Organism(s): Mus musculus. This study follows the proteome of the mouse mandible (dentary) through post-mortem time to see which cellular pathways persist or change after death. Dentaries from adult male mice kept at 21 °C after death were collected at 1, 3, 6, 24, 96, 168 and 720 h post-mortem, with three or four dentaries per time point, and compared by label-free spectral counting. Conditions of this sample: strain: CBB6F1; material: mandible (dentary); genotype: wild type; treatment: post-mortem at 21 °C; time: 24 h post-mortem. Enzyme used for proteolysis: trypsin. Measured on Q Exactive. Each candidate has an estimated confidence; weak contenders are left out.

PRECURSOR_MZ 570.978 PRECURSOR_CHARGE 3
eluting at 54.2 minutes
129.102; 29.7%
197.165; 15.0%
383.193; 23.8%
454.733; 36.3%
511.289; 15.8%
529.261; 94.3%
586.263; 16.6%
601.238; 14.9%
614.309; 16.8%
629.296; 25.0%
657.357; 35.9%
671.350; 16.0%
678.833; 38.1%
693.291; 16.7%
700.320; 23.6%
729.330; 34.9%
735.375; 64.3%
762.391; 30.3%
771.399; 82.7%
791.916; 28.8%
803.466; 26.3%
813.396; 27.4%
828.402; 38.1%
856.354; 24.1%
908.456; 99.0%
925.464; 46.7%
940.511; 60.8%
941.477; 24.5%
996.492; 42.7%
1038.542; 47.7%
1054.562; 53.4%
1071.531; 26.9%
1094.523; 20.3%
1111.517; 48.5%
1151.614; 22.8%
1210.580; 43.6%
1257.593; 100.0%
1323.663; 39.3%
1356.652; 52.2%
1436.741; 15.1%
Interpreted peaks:
y5 529.261
y6 657.357
y7 771.399
y8 908.456
y8++ 454.733
y9 1071.531
y11 1257.593
y11++ 629.296
y12 1356.652
y12++ 678.833
y13++ 735.375
y14++ 791.916
b7 803.466
b9 1054.562
PIGD internal 383.193
Top hit: KLIVDAYHNKPIGDQ (prob. 0.99)
Modifications: none; Theoretical neutral mass: 1709.9101 Da; Matched intensity: 52%; Cleavages seen: 9 of 14; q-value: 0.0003; Precursor neutral mass: 1709.912 Da; Specificity: one end was not made by the enzyme; Order not shown by the fragments: D5-A6, P11-Q15